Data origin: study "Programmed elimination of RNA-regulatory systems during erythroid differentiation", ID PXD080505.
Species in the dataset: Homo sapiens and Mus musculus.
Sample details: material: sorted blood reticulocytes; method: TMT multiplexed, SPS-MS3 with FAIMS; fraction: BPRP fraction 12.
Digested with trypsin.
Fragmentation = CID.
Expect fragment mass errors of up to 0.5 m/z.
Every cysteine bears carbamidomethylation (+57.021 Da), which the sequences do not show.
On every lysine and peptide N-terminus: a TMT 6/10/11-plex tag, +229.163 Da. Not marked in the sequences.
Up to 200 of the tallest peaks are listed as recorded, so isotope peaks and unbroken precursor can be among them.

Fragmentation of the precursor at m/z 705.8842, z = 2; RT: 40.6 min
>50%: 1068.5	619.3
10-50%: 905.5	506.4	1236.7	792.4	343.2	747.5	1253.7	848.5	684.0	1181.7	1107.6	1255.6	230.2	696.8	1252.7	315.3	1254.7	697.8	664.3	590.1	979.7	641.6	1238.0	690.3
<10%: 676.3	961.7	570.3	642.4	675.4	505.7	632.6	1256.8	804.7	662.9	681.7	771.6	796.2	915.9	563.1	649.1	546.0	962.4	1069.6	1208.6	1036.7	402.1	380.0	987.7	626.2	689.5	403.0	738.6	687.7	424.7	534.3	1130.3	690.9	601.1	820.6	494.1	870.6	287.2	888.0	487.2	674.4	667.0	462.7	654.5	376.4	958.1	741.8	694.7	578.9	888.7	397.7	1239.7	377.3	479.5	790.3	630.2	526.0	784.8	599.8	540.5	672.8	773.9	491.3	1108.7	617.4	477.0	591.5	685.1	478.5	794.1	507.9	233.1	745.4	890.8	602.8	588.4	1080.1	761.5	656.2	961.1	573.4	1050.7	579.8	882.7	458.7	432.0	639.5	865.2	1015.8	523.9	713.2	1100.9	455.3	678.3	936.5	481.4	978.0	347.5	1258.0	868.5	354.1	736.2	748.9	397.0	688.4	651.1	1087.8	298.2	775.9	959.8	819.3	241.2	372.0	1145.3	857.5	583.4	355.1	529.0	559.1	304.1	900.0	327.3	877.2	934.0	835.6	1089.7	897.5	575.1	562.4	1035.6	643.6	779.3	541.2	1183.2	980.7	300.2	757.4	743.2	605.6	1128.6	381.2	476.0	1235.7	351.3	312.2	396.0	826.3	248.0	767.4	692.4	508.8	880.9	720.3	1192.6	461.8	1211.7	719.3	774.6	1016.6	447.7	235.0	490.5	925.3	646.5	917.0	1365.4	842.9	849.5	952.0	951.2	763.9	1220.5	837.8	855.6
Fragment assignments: 304.1 (y2), 664.3 (y5), 792.4 (y6), 905.5 (y7), 1068.5 (y8), 343.2 (b1), 506.4 (b2), 619.3 (b3), 747.5 (b4), 848.5 (b5), 979.7 (b6), 1107.6 (b7), 1236.7 (b8), 287.2 (y2-NH3), 315.3 (a1), 591.5 (a3), 696.8 (precursor-H2O++), 849.5 (b5 M+1), 980.7 (b6 M+1), 1069.6 (y8 M+1), 1108.7 (b7 M+1)
Match: LYIQTMQER
Confidence: almost certain, 99%
Theoretical neutral mass: 1409.7540 Da | Share of listed intensity explained: 39% | Backbone bonds with an ion: 8 of 8 | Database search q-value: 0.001 | Observed mass: 1409.754 Da | Order taken from the database: none